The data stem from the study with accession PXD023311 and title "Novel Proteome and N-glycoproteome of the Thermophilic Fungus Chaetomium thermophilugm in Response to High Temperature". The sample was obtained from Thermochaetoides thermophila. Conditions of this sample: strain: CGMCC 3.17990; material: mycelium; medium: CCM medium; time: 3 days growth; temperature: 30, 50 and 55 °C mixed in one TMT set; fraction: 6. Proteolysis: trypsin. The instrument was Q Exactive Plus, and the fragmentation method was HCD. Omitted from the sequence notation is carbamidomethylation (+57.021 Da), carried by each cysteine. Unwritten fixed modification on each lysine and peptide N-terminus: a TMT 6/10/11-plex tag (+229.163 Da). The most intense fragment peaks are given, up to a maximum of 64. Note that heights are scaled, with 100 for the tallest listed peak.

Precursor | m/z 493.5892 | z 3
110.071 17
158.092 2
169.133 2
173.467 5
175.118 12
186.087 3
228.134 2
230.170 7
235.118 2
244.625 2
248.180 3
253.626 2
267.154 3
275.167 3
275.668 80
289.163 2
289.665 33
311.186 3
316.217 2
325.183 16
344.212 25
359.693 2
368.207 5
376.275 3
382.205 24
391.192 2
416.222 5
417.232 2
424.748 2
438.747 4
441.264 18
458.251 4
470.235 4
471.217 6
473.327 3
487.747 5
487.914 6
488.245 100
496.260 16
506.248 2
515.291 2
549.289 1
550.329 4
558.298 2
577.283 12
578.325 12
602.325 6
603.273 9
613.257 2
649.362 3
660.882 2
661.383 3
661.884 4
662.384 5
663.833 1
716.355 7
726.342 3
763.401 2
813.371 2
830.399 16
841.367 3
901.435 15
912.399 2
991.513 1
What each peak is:
y1 +R 175.118
y3 +SE 391.192
y4 +P 488.245
y4(2+) 244.625
y5 +D 603.273
y6 +L 716.355
y7 +N 830.399
y8 +A 901.435
b1 +N 344.212
b2 +P 441.264
b3 +H 578.325
b3(2+) 289.665
b4 +A 649.362
b4(2+) 325.183
b5 +N 763.401
b5(2+) 382.205
b6(2+) +L 438.747
b7 +D 991.513
b7(2+) 496.260
y1-NH3 158.092
y4-H2O 470.235
y4-NH3 471.217
y7-NH3 813.371
b7-NH3(2+) 487.747
a1 316.217
a3 550.329
precursor-NH3(3+) 487.914
internal AN 186.087
internal NL 228.134
internal PH 235.118
imm. H 110.071
intact tag 230.170
Sequence: NPHANLDPSER
Certainty: 0.99
Mods: only the fixed ones
Calculated monoisotopic mass: 1477.7476 Da
Precursor mass error: -1.3 ppm
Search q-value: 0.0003
Protein match: Uncharacterized protein (CTHT_0006720, G0RYH6)
Location: 735-745
Observed mass: 1477.746 Da
Stretches of unproven order: S9-E10